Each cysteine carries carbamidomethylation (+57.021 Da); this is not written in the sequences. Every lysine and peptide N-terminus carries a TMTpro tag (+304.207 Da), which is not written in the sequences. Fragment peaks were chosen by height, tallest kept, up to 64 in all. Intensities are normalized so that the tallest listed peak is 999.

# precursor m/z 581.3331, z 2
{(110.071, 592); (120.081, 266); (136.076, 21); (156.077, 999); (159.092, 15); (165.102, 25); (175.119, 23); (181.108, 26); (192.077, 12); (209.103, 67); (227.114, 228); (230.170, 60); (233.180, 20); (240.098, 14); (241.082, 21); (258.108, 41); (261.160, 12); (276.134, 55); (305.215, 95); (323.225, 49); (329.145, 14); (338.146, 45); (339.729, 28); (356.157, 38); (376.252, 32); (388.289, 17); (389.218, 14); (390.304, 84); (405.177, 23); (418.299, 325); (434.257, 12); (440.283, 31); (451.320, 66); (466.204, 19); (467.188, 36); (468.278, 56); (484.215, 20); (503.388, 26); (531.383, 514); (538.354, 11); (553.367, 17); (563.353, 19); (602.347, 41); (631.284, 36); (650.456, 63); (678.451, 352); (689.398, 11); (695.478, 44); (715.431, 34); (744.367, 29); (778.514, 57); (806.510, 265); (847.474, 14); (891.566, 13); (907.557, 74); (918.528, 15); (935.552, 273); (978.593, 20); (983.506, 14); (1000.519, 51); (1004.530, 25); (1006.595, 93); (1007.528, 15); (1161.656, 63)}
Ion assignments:
156.08  y1
227.11  y2
356.16  y3
484.22  y4
631.28  y5
744.37  y6
418.30  b1
531.38  b2
678.45  b3
806.51  b4
935.55  b5
1006.60  b6
209.10  y2-H2O
338.15  y3-H2O
466.20  y4-H2O
467.19  y4-NH3
918.53  b5-NH3
390.30  a1
503.39  a2
650.46  a3
778.51  a4
907.56  a5
978.59  a6
1161.66  precursor
240.10  int(QE-H2O)
258.11  int(QE)
261.16  int(LF)
276.13  int(FQ)
329.15  int(QEA)
389.22  int(LFQ)
405.18  int(FQE)
110.07  imm H
120.08  imm F
305.22  tag ion
Interpretation: LLFQEAH
Estimated probability: 99%
Runners-up: none in contention
Chemical formula: C48[13C]7H85N11[15N]2O14; Calculated mass: 1160.6514 Da; Error: +0.2 ppm; Backbone bonds with an ion: 6 of 6; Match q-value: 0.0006; From protein: Serine/threonine-protein kinase TAO1 (Taok1, O88664); Protein positions: 315-321; Precursor neutral mass: 1160.652 Da; Order taken from the database: none

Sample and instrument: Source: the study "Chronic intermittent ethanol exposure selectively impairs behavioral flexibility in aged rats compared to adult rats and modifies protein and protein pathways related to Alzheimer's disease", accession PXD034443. The sample was sourced from Rattus norvegicus. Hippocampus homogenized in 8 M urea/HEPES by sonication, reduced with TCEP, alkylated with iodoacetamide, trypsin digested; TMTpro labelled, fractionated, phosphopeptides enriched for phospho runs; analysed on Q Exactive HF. Proteins were digested with trypsin. Measurements were performed with Q Exactive HF as the instrument.